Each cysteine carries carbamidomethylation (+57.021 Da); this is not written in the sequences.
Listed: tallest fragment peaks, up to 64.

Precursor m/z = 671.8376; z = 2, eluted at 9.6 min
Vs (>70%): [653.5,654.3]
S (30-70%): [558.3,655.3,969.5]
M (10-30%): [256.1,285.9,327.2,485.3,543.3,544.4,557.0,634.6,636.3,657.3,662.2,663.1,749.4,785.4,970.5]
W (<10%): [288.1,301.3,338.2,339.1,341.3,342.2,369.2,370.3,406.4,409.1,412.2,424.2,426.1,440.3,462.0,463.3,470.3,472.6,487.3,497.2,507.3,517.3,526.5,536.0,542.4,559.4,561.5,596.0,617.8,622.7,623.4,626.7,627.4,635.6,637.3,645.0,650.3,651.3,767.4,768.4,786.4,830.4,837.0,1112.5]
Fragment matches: y7 = 657.3; y10 +PSQ = 969.5; y10^2+ = 485.3; b4-NH3 = 256.1; y6 or b7 = 558.3; y8 or b9 = 785.4; p-H2O^2+ = 663.1; y10 M+1 = 970.5
Sequence: GGASTPSQVPAGGTR
Estimated confidence: very likely, 90%
Close rivals: none
Modified residues: none
Share of listed intensity explained: 29%
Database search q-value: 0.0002

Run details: Source organism: Rattus norvegicus. Experimental condition: strain: Brown Norway; material: retina; health: ocular hypertension; treatment: hypertonic saline episcleral vein injection; time: 3 weeks after ocular hypertension. The peptides result from digestion with trypsin. Instrument used: LTQ Orbitrap Velos. Fragment masses are of low resolution, good to about 0.5 m/z.